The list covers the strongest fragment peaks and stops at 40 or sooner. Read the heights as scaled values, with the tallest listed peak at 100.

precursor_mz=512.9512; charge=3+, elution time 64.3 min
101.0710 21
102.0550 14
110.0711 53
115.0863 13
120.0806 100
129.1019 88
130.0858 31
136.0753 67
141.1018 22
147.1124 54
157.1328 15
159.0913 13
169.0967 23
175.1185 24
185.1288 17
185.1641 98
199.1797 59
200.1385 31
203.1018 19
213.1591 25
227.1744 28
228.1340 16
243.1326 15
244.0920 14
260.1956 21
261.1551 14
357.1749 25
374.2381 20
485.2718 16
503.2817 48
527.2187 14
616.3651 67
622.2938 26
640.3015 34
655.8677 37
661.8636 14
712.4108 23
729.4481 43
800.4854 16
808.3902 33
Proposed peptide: GSGSHTLPALLENLK
Est. probability: 0.99
Modifications: none
Chemical formula: C67H113N19O22
Precursor mass error: +0.7 ppm
Matched intensity: 46%
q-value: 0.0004
Protein match: Transferrin receptor protein 1 (TFRC, P02786)
Neutral mass: 1535.832 Da
Explained peaks: immonium E (102.06), immonium H (110.07), y(1)-H2O (129.10), y(1)-NH3 (130.09), y(1) (147.11), y(2) (260.20), internal LEN (357.17), y(3) (374.24), y(4)-H2O (485.27), y(4) (503.28), b(6) (527.22), y(5) (616.37), b(7)-H2O (622.29), b(7) (640.30), y(6) (729.45), y(7) (800.49), b(9) (808.39)

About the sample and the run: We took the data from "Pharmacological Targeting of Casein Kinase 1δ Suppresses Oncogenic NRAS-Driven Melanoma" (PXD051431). Species: Homo sapiens. Recorded for this sample: material: cells; treatment: bait: FLAG-S-USP46; extract: tandem affinity purification (anti-FLAG then S-protein). Protein cleavage by trypsin. Fragmentation: HCD; instrument: Q Exactive.